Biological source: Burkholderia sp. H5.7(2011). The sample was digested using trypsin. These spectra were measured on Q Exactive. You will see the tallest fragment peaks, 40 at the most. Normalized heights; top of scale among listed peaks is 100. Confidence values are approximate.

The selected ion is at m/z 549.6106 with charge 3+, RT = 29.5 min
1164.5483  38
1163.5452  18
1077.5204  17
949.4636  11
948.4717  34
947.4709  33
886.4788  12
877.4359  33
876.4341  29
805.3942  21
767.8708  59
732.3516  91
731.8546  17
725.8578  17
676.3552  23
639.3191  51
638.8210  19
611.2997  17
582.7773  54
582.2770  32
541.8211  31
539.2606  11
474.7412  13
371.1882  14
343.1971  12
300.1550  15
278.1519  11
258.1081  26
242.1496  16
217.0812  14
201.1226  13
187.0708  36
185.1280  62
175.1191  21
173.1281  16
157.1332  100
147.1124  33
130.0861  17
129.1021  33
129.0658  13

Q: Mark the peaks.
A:
147.1124,y1 +K
278.1519,y2 +M
676.3552,y7
805.3942,y8 +E
876.4341,y9 +A
947.4709,y10 +A
1163.5452,y12 +SE
582.2770,y12²⁺
638.8210,y13²⁺ +L
731.8546,y15²⁺ +GE
185.1280,b2 +LA
242.1496,b3 +G
371.1882,b4 +E
129.1021,y1-H2O
130.0861,y1-NH3
157.1332,a2
343.1971,a4
258.1081,internal-AGE
300.1550,internal-GEL
877.4359,y9 isotope
948.4717,y10 isotope

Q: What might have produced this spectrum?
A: LAGELSEAAEGRGGAMK
Estimated probability: 0.99